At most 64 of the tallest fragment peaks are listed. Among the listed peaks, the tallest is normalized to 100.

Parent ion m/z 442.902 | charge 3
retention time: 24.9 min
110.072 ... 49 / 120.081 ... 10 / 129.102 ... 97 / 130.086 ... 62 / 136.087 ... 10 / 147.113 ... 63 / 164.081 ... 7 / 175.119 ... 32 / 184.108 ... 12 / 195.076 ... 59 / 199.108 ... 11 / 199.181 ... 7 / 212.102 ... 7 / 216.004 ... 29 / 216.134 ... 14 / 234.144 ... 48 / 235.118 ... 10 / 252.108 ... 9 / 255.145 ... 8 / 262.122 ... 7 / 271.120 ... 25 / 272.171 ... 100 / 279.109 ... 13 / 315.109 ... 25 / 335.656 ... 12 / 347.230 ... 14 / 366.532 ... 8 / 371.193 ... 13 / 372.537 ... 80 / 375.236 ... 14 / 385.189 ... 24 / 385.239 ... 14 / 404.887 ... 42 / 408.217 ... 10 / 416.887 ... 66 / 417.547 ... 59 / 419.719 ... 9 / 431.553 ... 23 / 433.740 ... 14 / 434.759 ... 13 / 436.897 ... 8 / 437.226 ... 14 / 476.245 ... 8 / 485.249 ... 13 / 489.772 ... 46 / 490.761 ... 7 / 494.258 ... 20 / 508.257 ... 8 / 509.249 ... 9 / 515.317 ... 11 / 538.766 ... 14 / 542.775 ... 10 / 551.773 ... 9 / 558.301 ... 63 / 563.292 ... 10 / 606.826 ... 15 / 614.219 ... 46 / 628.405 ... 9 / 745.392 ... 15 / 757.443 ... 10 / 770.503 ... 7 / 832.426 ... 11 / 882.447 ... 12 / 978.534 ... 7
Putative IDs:
* NPHNDRFVLSK (confidence 99%)
Modifications: none | Elemental formula: C58H91N19O17 | Monoisotopic mass: 1325.6840 Da | Intensity explained: 49% | Backbone bonds with an ion: 7 of 10 | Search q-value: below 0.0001 | Source protein: Transketolase (Tkt, P40142) | Protein's organism: Mus musculus | Order taken from the database: N4-D5, R6-V8
Assigned peaks: immonium H at 110.07, immonium F at 120.08, y1-H2O at 129.10, y1-NH3 at 130.09, y1 at 147.11, a2 at 184.11, b2-NH3 at 195.08, b2 at 212.10, y2-H2O at 216.13, y2 at 234.14, y3 at 347.23, y9(3+) at 372.54, y6(2+) at 375.24, y10(3+) at 404.89, parent-H2O(3+) at 436.90, parent-NH3(3+) at 437.23, y8(2+) at 489.77, b9-NH3(2+) at 538.77, y9(2+) at 558.30, y10(2+) at 606.83, y8 at 978.53

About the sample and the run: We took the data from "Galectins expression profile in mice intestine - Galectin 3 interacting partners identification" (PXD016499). The sample derives from Mus musculus. Recorded for this sample: strain: C57BL/6; material: jejunum enterocytes. Cleaved with trypsin. Fragmentation technique: HCD.